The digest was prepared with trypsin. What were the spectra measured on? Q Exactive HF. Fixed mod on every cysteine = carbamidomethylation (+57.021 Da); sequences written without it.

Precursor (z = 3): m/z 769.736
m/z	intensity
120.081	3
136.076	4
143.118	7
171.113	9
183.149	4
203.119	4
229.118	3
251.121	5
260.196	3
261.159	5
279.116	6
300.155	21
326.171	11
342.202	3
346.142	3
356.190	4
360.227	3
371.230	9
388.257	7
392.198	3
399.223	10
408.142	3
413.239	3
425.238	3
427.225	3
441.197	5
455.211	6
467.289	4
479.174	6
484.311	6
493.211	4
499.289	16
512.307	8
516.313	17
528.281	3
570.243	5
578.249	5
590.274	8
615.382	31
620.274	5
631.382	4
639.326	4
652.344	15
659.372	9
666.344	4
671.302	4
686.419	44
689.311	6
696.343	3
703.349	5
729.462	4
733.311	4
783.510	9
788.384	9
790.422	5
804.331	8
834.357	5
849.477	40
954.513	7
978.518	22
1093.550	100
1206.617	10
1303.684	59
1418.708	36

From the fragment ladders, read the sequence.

The precursor ion at m/z 769.736 carries charge 3+, so its neutral mass is 2306.186 Da.

The y ladder begins at 19.018 (water plus a proton) and is read from the C-terminus:
y2 260.196: +241.178 = a gap (could be K + L/I, in either order)
y3 388.257: +128.061 = Q
y4 516.313: +128.056 = Q
y5 615.382: +99.069 = V
y6 686.419: +71.037 = A
y7 849.477: +163.058 = Y
y8 978.518: +129.041 = E
y9 1093.550: +115.032 = D
y11 1303.684: +210.134 = a gap (could be L/I + P, in either order)
y12 1418.708: +115.024 = D
From the last y ion up to MH+: 888.49 = an unassigned stretch

b ions read from the N-terminal end; the starting point is a proton (1.007):
b2 171.113: +170.106 = a gap (could be A + V, or G + L/I, in either order)
b3 300.155: +129.042 = E
b4 399.223: +99.068 = V
b5 512.307: +113.084 = L/I
b6 659.372: +147.065 = F
b7 790.422: +131.050 = M

The complement of y 1418.708 lies 99.07 from b 790.422: V

From these steps alone: <gap 170.106>EVLFMVD<gap 210.134>DEYAVQQ<gap 241.178>. Read L as L or I.

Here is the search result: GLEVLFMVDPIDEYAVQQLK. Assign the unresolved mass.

GL weighs 170.106, for the gap of 170.106.
PI weighs 210.137, for the gap of 210.134.
LK weighs 241.179, for the gap of 241.178.
The peptide's calculated mass is 2306.187 Da.

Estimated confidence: almost certain, 99%
Assignments:
1093.55  y9
1303.68  y11
686.42  y6
849.48  y7
1418.71  y12
615.38  y5
978.52  y8
300.16  b3
516.31  y4
499.29  y4-NH3
652.34  y11^2
326.17  int. DPI
399.22  b4
171.11  b2
659.37  b6
371.23  y3-NH3
512.31  b5
388.26  y3
143.12  a2
484.31  a5
279.12  int. FM
455.21  int. PIDE
479.17  int. DEYA
689.31  int. PIDEYA
790.42  b7
251.12  int. FM-CO
261.16  int. LF
441.20  int. DPID
136.08  immonium Y
493.21  int. FMVD
631.38  a6
356.19  int. VQQ
425.24  y7^2
346.14  int. MVD
260.20  y2
408.14  int. DEY
229.12  int. EV
392.20  int. LFM
342.20  int. LEV
120.08  immonium F
360.23  int. VLF